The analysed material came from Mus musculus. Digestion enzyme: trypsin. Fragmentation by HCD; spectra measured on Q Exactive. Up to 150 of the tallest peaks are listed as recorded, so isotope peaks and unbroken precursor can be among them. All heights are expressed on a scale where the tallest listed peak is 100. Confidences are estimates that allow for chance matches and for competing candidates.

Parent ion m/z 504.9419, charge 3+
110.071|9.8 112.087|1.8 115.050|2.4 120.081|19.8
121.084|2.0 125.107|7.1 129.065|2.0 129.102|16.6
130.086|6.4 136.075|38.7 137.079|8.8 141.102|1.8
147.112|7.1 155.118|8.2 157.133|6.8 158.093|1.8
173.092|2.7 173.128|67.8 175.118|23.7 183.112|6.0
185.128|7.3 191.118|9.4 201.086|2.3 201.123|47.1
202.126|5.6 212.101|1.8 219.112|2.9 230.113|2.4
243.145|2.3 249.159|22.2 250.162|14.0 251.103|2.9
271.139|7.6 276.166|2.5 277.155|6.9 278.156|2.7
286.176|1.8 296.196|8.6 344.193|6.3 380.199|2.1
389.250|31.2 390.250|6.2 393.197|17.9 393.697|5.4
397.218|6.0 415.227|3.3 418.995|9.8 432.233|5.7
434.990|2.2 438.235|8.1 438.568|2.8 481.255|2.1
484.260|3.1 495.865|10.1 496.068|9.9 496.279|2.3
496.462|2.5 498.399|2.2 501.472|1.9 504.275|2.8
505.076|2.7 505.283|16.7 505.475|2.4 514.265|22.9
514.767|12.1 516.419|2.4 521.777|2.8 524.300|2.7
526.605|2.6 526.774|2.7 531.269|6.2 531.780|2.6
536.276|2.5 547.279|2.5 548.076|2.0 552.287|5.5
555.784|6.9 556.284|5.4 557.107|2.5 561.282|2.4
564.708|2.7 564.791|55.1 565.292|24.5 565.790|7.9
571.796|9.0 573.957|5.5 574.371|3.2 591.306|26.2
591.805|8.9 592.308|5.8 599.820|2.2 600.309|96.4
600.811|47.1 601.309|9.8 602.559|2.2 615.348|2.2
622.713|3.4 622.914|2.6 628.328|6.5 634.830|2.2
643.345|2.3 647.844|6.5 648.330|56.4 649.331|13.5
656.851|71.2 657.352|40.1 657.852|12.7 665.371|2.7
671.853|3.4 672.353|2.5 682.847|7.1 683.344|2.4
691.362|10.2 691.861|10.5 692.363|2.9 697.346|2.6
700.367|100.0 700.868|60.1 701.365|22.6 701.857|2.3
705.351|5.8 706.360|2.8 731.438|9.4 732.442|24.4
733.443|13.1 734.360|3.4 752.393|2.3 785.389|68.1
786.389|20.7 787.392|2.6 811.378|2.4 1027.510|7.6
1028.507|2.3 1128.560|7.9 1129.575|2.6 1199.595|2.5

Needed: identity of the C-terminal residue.
Residue: arginine (R).

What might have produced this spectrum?
LSLATK[+114.0429]HGSDITR
Reliability: firm, 99%

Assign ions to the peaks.
175.118 = y1; 276.166 = y2; 389.250 = y3; 591.306 = y5; 648.330 = y6; 785.389 = y7; 393.197 = y7^2; 514.265 = y8^2; 564.791 = y9^2; 600.309 = y10^2; 656.851 = y11^2; 438.235 = y11^3; 700.367 = y12^2; 201.123 = b2; 158.093 = y1-NH3; 555.784 = y9-H2O^2; 647.844 = y11-H2O^2; 691.362 = y12-H2O^2; 183.112 = b2-H2O; 296.196 = b3-H2O; 173.128 = a2; 157.133 = int(LA-CO); 173.092 = int(AT); 185.128 = int(LA); 286.176 = int(LAT); 344.193 = int(TK[+114.0429]); 397.218 = int(ATK[+114.0429]-H2O); 415.227 = int(ATK[+114.0429]); 552.287 = int(ATK[+114.0429]H); 110.071 = immonium H; 112.087 = immonium R-NH3; 202.126 = b2 isotope; 390.250 = y3 isotope; 393.697 = y7^2 isotope; 438.568 = y11^3 isotope; 514.767 = y8^2 isotope; 556.284 = y9-H2O^2 isotope; 565.292 = y9^2 isotope; 565.790 = y9^2 2nd isotope; 592.308 = y5 isotope; 600.811 = y10^2 isotope; 601.309 = y10^2 2nd isotope; 649.331 = y6 isotope; 657.352 = y11^2 isotope; 657.852 = y11^2 2nd isotope; 691.861 = y12-H2O^2 isotope; 692.363 = y12-H2O^2 2nd isotope; 700.868 = y12^2 isotope; 701.365 = y12^2 2nd isotope; 786.389 = y7 isotope; 787.392 = y7 2nd isotope